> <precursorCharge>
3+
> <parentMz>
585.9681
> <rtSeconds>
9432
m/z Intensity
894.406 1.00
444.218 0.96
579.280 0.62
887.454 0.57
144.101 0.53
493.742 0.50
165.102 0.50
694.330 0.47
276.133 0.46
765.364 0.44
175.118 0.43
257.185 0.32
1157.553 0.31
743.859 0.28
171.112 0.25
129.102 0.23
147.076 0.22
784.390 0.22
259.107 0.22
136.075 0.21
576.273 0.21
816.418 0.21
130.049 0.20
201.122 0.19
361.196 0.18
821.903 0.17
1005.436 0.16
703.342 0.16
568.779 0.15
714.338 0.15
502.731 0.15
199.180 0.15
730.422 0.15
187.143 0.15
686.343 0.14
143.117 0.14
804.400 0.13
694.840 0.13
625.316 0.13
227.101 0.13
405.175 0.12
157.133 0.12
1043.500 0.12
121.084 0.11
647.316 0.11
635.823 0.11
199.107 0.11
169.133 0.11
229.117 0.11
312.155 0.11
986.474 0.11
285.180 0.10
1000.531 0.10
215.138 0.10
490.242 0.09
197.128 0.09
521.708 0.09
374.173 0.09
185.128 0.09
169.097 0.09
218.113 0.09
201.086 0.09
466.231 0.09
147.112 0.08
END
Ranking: {"LGVDTLPEFPKDPGDR": "very strong, 99%"}
Mods: none
Molecular formula: C78H122N20O26
Theoretical neutral mass: 1754.8839 Da
Mass error: -0.8 ppm
Explained intensity: 27%
Bond coverage: 10 of 15
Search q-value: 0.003
Precursor neutral mass: 1754.882 Da
Assigned peaks: 143.12 = a2, 171.11 = b2, 175.12 = y1, 444.22 = y4, 466.23 = y8++, 579.28 = y10++, 635.82 = y11++, 686.34 = y12++, 714.34 = PEFPKD internal, 743.86 = y13++, 784.39 = y7, 821.90 = y15++, 1157.55 = y10

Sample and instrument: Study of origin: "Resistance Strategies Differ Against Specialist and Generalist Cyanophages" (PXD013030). Conditions of this sample: organism: Synechococcus; treatment: cyanophage infection. Protease for the digest: trypsin. Fragmentation was carried out by HCD, with Q Exactive as the instrument.